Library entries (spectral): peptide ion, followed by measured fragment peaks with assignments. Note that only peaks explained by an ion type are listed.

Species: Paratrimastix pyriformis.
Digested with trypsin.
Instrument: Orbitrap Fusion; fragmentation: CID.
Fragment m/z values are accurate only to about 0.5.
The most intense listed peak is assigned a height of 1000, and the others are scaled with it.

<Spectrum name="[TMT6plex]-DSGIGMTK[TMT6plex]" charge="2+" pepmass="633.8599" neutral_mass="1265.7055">
<MZ>345.23 376.33 404.25 432.23 461.24 477.28 478.19 489.22 490.11 602.39 608.31 609.33 624.84 659.25 665.38 666.43 762.35 778.49 790.30 835.55 891.45 904.48 922.65</MZ>
<height>533 232 129 183 39 340 33 391 32 768 233 46 843 263 1000 72 116 215 259 365 163 38 843</height>
<ion>"b1" "y1" "a2" "b2" "a3" "y2" "y2 M+1" "b3" "b3 M+1" "b4" "y3" "y3 M+1" "precursor-H2O²⁺" "b5" "y4" "y4 M+1" "a6" "y5" "b6" "y6" "b7" "y7-H2O" "y7"</ion>
</Spectrum>
Reliability: almost certain, 99%